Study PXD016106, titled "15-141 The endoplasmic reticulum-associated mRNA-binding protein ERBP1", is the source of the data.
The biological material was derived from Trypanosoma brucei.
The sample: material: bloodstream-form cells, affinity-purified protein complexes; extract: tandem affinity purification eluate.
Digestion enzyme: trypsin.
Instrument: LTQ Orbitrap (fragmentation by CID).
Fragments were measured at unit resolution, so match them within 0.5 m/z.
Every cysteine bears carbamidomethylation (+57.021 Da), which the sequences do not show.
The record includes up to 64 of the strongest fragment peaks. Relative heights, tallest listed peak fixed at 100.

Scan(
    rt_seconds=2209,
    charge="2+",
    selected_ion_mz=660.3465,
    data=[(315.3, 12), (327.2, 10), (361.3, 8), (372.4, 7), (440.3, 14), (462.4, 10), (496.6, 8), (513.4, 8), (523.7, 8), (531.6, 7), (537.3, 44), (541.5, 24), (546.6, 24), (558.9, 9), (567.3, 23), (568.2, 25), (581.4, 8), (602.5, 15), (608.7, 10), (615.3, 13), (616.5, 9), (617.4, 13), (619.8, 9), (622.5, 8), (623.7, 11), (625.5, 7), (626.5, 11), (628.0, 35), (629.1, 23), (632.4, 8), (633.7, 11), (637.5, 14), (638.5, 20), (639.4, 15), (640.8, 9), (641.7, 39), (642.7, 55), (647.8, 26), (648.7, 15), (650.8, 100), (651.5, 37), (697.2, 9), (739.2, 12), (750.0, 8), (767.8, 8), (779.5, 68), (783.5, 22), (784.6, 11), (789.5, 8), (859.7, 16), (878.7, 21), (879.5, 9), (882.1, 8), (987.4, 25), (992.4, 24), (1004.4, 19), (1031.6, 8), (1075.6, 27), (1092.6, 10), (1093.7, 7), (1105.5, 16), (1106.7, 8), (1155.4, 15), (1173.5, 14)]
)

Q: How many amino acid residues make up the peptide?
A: The peptide has 12 residues.

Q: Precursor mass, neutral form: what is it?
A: In daltons, 1318.678, from (m/z − 1.00728) × 2.

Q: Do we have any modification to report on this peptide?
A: Yes. The peptide carries the following: oxidation on M9.

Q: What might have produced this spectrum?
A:
- LAEQVLEGM(ox)SVK (0.99)

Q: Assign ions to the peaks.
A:
- y3-18, 315.3
- a5, 513.4
- y5, 537.3
- b5, 541.5
- p-18^2, 651.5
- y7, 779.5
- b7, 783.5
- b7 isotope, 784.6
- y8, 878.7
- b9, 987.4
- b11, 1173.5

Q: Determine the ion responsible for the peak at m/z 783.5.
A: The signal at m/z 783.5 corresponds to b7, namely the first 7 residues (LAEQVLE), charge 1+.

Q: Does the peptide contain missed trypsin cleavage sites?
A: Zero.

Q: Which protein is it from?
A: T-complex protein 1 subunit delta (Tb10.70.7050, Q38CD4), residues 129 to 140.